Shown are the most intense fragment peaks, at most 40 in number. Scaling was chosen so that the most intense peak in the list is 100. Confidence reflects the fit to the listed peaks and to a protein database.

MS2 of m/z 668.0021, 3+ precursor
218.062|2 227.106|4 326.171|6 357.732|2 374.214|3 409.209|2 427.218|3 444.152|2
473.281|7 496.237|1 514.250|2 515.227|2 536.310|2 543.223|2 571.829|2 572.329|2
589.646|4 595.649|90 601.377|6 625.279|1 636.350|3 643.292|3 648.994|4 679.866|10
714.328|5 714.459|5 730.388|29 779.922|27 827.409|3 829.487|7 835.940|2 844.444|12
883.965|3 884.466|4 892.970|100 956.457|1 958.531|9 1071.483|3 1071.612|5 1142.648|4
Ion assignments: 374.214 [y3 +QAR], 473.281 [y4 +V], 601.377 [y5 +K], 714.459 [y6 +L], 357.732 [y6^2], 829.487 [y7 +D], 958.531 [y8 +E], 1071.612 [y9 +L], 536.310 [y9^2], 1142.648 [y10 +A], 571.829 [y10^2], 636.350 [y11^2 +E], 679.866 [y12^2 +S], 730.388 [y13^2 +T], 779.922 [y14^2 +V], 844.444 [y15^2 +E], 892.970 [y16^2 +P], 595.649 [y16^3], 648.994 [y17^3 +C[Carbamidomethyl]], 218.062 [b2 +GC[Carbamidomethyl]], 444.152 [b4 +PE], 543.223 [b5 +V], 883.965 [y16-18^2], 884.466 [y16-17^2], 515.227 [a5], 326.171 [internal PEV], 427.218 [internal PEVT], 514.250 [internal PEVTS], 643.292 [internal PEVTSE], 572.329 [y10^2 13C]
ID: GC[Carbamidomethyl]PEVTSEALEDLKVQAR (99%)
Calculated mass: 2000.9837 Da | Precursor mass error: +0.4 ppm | Intensity explained: 93% | Cleavages seen: 15 of 17 | Measured neutral mass: 2000.984 Da | Order not shown by the fragments: Q16-R18

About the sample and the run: The analysed material came from Flavobacterium sp. F52. Protein cleavage by trypsin. These spectra were measured on Orbitrap Fusion.